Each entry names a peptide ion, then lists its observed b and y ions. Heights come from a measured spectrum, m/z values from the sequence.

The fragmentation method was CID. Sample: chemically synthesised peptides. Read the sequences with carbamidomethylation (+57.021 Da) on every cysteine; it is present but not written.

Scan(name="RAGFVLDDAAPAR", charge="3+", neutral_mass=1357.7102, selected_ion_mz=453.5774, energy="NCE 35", peaks=[(172.108, 8.0, "y(3)^2+"), (175.119, 12.0, "y(1)"), (207.627, 3.0, "y(4)^2+"), (228.146, 1.0, "b(2)"), (243.145, 4.0, "y(5)^2+"), (246.156, 3.0, "y(2)"), (266.156, 2.0, "b(5)^2+"), (285.167, 1.0, "b(3)"), (300.659, 11.0, "y(6)^2+"), (322.698, 17.0, "b(6)^2+"), (343.209, 100.0, "y(3)"), (358.172, 17.0, "y(7)^2+"), (380.211, 20.0, "b(7)^2+"), (414.246, 78.0, "y(4)"), (432.235, 21.0, "b(4)"), (437.725, 32.0, "b(8)^2+"), (464.248, 15.0, "y(9)^2+"), (473.243, 78.0, "b(9)^2+"), (485.283, 29.0, "y(5)"), (508.762, 79.0, "b(10)^2+"), (531.304, 33.0, "b(5)"), (537.783, 5.0, "y(10)^2+"), (557.288, 11.0, "b(11)^2+"), (566.293, 5.0, "y(11)^2+"), (592.807, 4.0, "b(12)^2+"), (600.310, 21.0, "y(6)"), (601.812, 9.0, "y(12)^2+"), (644.388, 24.0, "b(6)"), (715.337, 15.0, "y(7)"), (759.415, 9.0, "b(7)"), (874.442, 6.0, "b(8)"), (945.479, 3.0, "b(9)"), (1016.516, 3.0, "b(10)")])

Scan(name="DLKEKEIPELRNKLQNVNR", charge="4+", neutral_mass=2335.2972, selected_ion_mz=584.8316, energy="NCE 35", peaks=[(289.162, 3.2, "y(2)"), (357.213, 3.2, "b(3)"), (372.200, 3.2, "b(6)^2+"), (388.230, 3.2, "y(3)"), (418.918, 98.4, "y(10)^3+"), (428.742, 3.2, "b(7)^2+"), (486.256, 8.1, "b(4)"), (489.272, 4.8, "b(12)^3+"), (493.281, 3.2, "y(8)^2+"), (494.283, 51.6, "y(12)^3+"), (502.273, 14.5, "y(4)"), (531.978, 56.4, "y(13)^3+"), (541.790, 3.2, "b(9)^2+"), (569.665, 4.8, "b(14)^3+"), (571.331, 3.2, "y(9)^2+"), (574.992, 14.5, "y(14)^3+"), (612.351, 11.3, "b(15)^3+"), (614.351, 3.2, "b(5)"), (617.690, 27.4, "y(15)^3+"), (627.873, 25.8, "y(10)^2+"), (630.332, 11.3, "y(5)"), (650.365, 3.2, "b(16)^3+"), (660.704, 35.5, "y(16)^3+"), (683.388, 6.5, "b(17)^3+"), (692.394, 8.1, "y(11)^2+"), (703.403, 38.7, "y(17)^3+"), (721.402, 3.2, "b(18)^3+"), (733.404, 3.2, "b(12)^2+"), (740.921, 100.0, "y(12)^2+"), (743.416, 11.3, "y(6)"), (797.463, 17.7, "y(13)^2+"), (853.994, 4.8, "b(14)^2+"), (856.477, 8.1, "b(7)"), (861.984, 19.4, "y(14)^2+"), (990.553, 1.6, "y(16)^2+"), (1082.573, 8.1, "b(9)")])

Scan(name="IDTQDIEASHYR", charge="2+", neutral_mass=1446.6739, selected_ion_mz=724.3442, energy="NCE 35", peaks=[(229.118, 2.0, "b(2)"), (330.166, 3.0, "b(3)"), (338.182, 11.0, "y(2)"), (458.225, 5.0, "b(4)"), (475.241, 13.0, "y(3)"), (495.736, 3.0, "y(8)^2+"), (555.757, 11.0, "b(10)^2+"), (559.765, 6.0, "y(9)^2+"), (562.273, 31.0, "y(4)"), (573.251, 20.0, "b(5)"), (610.289, 100.0, "y(10)^2+"), (633.310, 40.0, "y(5)"), (667.802, 26.0, "y(11)^2+"), (686.336, 9.0, "b(6)"), (762.353, 63.0, "y(6)"), (815.378, 5.0, "b(7)"), (875.437, 37.0, "y(7)"), (886.415, 5.0, "b(8)"), (973.447, 4.0, "b(9)"), (990.464, 40.0, "y(8)"), (1110.506, 8.0, "b(10)"), (1118.522, 7.0, "y(9)"), (1219.570, 4.0, "y(10)"), (1273.570, 6.0, "b(11)")])

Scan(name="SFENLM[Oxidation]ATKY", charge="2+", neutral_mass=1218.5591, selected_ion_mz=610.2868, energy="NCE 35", peaks=[(182.081, 17.0, "y(1)"), (235.108, 25.0, "b(2)"), (310.176, 61.0, "y(2)"), (364.150, 10.0, "b(3)"), (411.224, 19.0, "y(3)"), (478.193, 10.0, "b(4)"), (482.261, 32.0, "y(4)"), (493.237, 11.0, "y(8)^2+"), (519.750, 84.0, "b(9)^2+"), (566.771, 5.0, "y(9)^2+"), (591.277, 33.0, "b(5)"), (629.296, 31.0, "y(5)"), (738.313, 51.0, "b(6)"), (742.380, 13.0, "y(6)"), (809.350, 18.0, "b(7)"), (856.423, 34.0, "y(7)"), (910.398, 100.0, "b(8)"), (985.466, 55.0, "y(8)"), (1038.492, 90.0, "b(9)")])

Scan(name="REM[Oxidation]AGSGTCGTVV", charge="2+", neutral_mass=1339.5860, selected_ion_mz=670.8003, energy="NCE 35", peaks=[(217.155, 3.8, "y(2)"), (286.151, 2.6, "b(2)"), (433.186, 2.6, "b(3)"), (483.692, 10.3, "b(9)^2+"), (504.223, 6.4, "b(4)"), (512.203, 1.3, "b(10)^2+"), (535.254, 23.1, "y(5)"), (561.245, 2.6, "b(5)"), (562.727, 17.9, "b(11)^2+"), (612.261, 100.0, "b(12)^2+"), (636.302, 2.6, "y(6)"), (648.277, 6.4, "b(6)"), (693.324, 3.8, "y(7)"), (705.298, 1.3, "b(7)"), (780.356, 1.3, "y(8)"), (806.346, 6.4, "b(8)"), (837.377, 3.8, "y(9)"), (908.414, 3.8, "y(10)"), (966.377, 6.4, "b(9)"), (1023.398, 1.3, "b(10)"), (1124.446, 16.7, "b(11)")])

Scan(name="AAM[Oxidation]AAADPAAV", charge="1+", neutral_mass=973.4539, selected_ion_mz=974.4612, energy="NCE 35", peaks=[(290.117, 1.0, "b(3)"), (357.213, 4.0, "y(4)"), (361.154, 2.0, "b(4)"), (432.191, 9.0, "b(5)"), (472.240, 3.0, "y(5)"), (503.228, 10.0, "b(6)"), (543.277, 2.0, "y(6)"), (614.314, 2.0, "y(7)"), (618.255, 47.0, "b(7)"), (685.352, 3.0, "y(8)"), (715.308, 2.0, "b(8)"), (786.345, 33.0, "b(9)"), (832.387, 3.0, "y(9)"), (857.382, 100.0, "b(10)")])

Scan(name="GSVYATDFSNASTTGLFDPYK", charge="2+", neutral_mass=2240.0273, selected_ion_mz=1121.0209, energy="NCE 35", peaks=[(407.193, 75.0, "b(4)"), (478.230, 7.1, "b(5)"), (522.256, 50.0, "y(4)"), (579.277, 7.1, "b(6)"), (669.324, 53.6, "y(5)"), (694.304, 14.3, "b(7)"), (782.408, 17.9, "y(6)"), (839.430, 89.3, "y(7)"), (841.373, 25.0, "b(8)"), (917.928, 10.7, "y(17)^2+"), (928.405, 14.3, "b(9)"), (940.477, 71.4, "y(8)"), (999.460, 53.6, "y(18)^2+"), (1041.525, 60.7, "y(9)"), (1042.448, 39.3, "b(10)"), (1048.994, 7.1, "y(19)^2+"), (1092.510, 14.3, "y(20)^2+"), (1128.557, 57.1, "y(10)"), (1199.594, 64.3, "y(11)"), (1200.517, 42.8, "b(12)"), (1301.564, 7.1, "b(13)"), (1313.637, 67.9, "y(12)"), (1400.669, 100.0, "y(13)"), (1402.612, 35.7, "b(14)"), (1459.634, 7.1, "b(15)"), (1547.738, 60.7, "y(14)"), (1572.718, 17.9, "b(16)"), (1662.765, 39.3, "y(15)"), (1719.786, 25.0, "b(17)"), (1763.812, 28.6, "y(16)"), (1834.813, 53.6, "b(18)")])

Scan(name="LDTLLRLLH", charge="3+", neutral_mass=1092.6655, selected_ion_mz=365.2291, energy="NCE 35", peaks=[(156.077, 4.0, "y(1)"), (229.118, 13.0, "b(2)"), (326.219, 5.0, "y(5)^2+"), (330.166, 2.0, "b(3)"), (382.761, 6.0, "y(6)^2+"), (433.285, 72.0, "y(7)^2+"), (469.805, 1.0, "b(8)^2+"), (490.798, 100.0, "y(8)^2+"), (651.430, 1.0, "y(5)"), (825.519, 2.0, "b(7)")])